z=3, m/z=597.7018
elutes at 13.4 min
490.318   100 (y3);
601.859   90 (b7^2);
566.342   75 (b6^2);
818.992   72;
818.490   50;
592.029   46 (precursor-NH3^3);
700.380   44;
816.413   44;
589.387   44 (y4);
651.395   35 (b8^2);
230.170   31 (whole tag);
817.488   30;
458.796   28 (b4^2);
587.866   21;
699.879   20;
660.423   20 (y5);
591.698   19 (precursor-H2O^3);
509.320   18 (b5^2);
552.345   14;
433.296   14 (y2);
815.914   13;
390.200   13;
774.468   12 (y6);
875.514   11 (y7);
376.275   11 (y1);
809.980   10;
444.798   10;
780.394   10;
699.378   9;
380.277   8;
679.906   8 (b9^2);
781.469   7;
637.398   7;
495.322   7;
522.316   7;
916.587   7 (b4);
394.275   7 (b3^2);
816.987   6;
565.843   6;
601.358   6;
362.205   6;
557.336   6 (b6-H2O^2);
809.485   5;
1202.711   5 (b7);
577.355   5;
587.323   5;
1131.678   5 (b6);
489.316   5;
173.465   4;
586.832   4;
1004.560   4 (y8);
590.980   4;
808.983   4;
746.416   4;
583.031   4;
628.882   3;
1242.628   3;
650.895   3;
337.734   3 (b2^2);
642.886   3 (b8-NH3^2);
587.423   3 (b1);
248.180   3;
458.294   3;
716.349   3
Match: (tmt)-K(tmt)SLETNAVGGK(tmt) (very high)
PTMs: a TMT 6/10/11-plex tag on the N-terminus, a TMT 6/10/11-plex tag on K1 and a TMT 6/10/11-plex tag on K11; Formula: C70[13C]12H142N17[15N]3O23; Theoretical neutral mass: 1790.0870 Da; Intensity explained: 56%; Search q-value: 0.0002; Taxon: Chaetomium thermophilum; Stretches of unproven order: none

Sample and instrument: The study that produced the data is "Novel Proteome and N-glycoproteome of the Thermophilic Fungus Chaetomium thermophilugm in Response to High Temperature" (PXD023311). The sample was taken from Thermochaetoides thermophila. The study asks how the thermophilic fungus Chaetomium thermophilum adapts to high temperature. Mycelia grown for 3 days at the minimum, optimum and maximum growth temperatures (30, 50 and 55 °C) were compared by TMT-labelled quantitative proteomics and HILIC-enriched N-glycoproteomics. Conditions of this sample: strain: CGMCC 3.17990; material: mycelium; medium: CCM medium; time: 3 days growth; temperature: 30, 50 and 55 °C mixed in one TMT set; fraction: 14. Proteins were proteolysed with trypsin. These are HCD spectra acquired on Q Exactive Plus.